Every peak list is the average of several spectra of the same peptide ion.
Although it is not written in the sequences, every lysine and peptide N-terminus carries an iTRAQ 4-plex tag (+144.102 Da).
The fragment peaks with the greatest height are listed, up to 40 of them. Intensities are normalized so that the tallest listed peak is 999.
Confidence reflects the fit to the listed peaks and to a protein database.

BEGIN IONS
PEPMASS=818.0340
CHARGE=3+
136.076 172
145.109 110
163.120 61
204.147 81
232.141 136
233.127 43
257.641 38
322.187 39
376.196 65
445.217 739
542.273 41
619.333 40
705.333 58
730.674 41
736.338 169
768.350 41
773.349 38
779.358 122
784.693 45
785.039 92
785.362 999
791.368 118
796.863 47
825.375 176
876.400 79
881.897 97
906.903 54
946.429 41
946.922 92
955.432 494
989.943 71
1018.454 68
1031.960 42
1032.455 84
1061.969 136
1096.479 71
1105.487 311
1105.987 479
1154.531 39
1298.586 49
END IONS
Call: SS[+79.9663]LQQDGTVEQSVS[+79.9663]SGLVNGR
Reliability: 10%
Other candidates: SS[+79.9663]LQQDGTVEQSVSS[+79.9663]GLVNGR 10%; S[+79.9663]SLQQDGTVEQSVS[+79.9663]SGLVNGR 5%; S[+79.9663]SLQQDGTVEQSVSS[+79.9663]GLVNGR 5%
The site of the modification is ambiguous.
Fragment matches (best match): 785.36 [y15++] | 906.90 [y17++] | 232.14 [b1] | 768.35 [b5] | 1018.45 [y19-H2O++] | 1061.97 [y20-H3PO4++] | 204.15 [a1] | 145.11 [whole tag]

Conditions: The sample was prepared from Mus musculus. Fragment ions were generated by HCD.